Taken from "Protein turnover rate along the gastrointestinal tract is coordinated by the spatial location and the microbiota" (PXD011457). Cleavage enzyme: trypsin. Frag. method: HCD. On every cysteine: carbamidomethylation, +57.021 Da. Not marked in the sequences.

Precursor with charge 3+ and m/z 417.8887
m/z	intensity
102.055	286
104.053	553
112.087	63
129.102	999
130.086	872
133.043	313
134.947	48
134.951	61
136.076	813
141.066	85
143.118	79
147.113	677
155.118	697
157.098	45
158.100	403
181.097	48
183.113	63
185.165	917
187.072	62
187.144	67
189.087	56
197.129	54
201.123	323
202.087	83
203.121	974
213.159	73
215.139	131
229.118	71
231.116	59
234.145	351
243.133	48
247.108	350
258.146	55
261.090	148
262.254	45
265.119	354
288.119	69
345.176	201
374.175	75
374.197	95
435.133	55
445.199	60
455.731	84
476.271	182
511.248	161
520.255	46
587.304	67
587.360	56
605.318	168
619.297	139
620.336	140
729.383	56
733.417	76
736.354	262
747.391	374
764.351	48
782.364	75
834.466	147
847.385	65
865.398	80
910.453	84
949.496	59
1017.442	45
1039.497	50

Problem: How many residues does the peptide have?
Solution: Its length is 10 residues.

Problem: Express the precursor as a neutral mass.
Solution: In daltons, 1250.644, from (m/z − 1.00728) × 3.

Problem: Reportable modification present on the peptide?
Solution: Nope.

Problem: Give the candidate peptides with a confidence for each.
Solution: LVEYCQRGVK
Estimated probability: 99%
Competing matches: none

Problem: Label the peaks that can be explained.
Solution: 147.113: y1, 587.360: y5, 747.391: y6, 374.197: y6++, 910.453: y7, 455.731: y7++, 1039.497: y8, 520.255: y8++, 213.159: b2, 129.102: y1-H2O, 130.086: y1-NH3, 511.248: y8-H2O++, 185.165: a2, 445.199: int CQR, 102.055: E immonium, 112.087: R-NH3 immonium, 133.043: C(cam) immonium, 136.076: Y immonium

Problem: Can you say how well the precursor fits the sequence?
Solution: The expected m/z is 417.8887, making the error +0.1 ppm.